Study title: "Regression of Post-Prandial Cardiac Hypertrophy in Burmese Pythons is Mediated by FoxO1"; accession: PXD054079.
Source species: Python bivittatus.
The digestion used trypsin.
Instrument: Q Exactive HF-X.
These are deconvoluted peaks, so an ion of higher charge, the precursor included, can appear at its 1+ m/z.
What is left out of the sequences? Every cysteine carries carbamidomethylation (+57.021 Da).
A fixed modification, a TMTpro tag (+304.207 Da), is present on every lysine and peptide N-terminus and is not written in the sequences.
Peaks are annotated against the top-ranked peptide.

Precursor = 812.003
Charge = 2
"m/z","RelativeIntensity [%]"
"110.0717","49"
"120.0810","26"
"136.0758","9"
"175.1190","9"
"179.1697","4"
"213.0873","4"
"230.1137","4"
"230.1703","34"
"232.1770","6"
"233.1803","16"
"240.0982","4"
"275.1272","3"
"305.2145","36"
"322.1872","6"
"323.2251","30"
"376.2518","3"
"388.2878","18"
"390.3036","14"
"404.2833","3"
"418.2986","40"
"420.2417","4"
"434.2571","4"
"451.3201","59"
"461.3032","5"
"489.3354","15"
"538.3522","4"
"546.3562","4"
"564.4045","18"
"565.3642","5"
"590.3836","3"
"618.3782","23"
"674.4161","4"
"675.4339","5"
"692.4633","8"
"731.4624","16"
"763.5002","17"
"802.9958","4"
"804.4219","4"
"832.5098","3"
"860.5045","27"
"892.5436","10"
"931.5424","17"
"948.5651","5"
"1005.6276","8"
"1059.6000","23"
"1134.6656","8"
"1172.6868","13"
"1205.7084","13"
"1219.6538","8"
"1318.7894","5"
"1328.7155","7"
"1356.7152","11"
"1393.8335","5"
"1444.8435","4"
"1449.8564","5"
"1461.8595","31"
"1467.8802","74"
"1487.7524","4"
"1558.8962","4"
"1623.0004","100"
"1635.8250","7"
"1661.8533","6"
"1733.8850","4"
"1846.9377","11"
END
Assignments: 451.3201 [y1 +K], 564.4045 [y2 +L], 692.4633 [y3 +Q], 763.5002 [y4 +A], 892.5436 [y5 +E], 1005.6276 [y6 +L], 1134.6656 [y7 +E], 1205.7084 [y8 +A], 418.2986 [b1 +L], 489.3354 [b2 +A], 618.3782 [b3 +E], 731.4624 [b4 +L], 860.5045 [b5 +E], 931.5424 [b6 +A], 1059.6000 [b7 +Q], 1172.6868 [b8 +L], 675.4339 [y3-17], 390.3036 [a1], 590.3836 [a3], 832.5098 [a5], 802.9958 [parent-18^2], 1623.0004 [parent], 305.2145 [cleaved tag]
Potential peptides:
1. LAELEAQLK (confident)
Mods: only the fixed ones
Share of listed intensity explained: 52%
Source protein: Nuclear mitotic apparatus protein 1 isoform X1 (NUMA1, A0A9F5J818)
Protein positions: 716-724
Observed mass: 1621.991 Da
Stretches of unproven order: none